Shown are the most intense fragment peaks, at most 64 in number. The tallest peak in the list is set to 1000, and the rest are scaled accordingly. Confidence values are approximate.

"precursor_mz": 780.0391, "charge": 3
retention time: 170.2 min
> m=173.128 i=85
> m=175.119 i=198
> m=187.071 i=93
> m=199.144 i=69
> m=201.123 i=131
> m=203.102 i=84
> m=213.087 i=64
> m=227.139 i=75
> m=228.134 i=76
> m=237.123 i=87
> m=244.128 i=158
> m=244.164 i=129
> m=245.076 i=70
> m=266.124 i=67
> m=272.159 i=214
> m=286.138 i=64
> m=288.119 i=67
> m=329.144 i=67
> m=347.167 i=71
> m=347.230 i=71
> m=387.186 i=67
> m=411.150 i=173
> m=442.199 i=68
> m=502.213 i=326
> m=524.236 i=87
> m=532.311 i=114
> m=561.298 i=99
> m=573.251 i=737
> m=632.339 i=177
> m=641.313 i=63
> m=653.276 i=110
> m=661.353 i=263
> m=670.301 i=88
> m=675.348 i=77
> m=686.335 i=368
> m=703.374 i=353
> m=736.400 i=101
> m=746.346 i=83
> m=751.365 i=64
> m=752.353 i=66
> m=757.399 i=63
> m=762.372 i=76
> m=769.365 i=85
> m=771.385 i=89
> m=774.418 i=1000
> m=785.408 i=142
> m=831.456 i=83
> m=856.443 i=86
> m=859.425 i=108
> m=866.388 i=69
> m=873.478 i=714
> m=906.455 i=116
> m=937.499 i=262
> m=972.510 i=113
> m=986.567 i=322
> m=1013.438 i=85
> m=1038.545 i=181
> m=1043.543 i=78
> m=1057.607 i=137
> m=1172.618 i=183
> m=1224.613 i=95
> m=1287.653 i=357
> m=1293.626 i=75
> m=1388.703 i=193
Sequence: QPSDLEVDETGETYLENASLK (highly likely)
Calculated monoisotopic mass: 2337.0860 Da; Matched intensity: 20%; Bond coverage: 9 of 20; Order taken from the database: Q1-E6, D8-E9, G11-E12, Y14-L15, N17-A18, S19-K21
Fragment matches: 201.12 [y4-NH3++], 347.23 [y3], 411.15 [b4-NH3], 524.24 [b5-NH3], 532.31 [y5], 653.28 [b6-NH3], 661.35 [y6], 670.30 [b6], 751.37 [b7-H2O], 752.35 [b7-NH3], 757.40 [y7-NH3], 769.37 [b7], 866.39 [b8-H2O], 937.50 [y8], 1013.44 [b9], 1038.55 [y9], 1224.61 [y11]

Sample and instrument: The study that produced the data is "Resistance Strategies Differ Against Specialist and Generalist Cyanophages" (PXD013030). Sample conditions: organism: Synechococcus; treatment: cyanophage infection. Proteolysis: trypsin. Spectra from Q Exactive, fragmentation method HCD.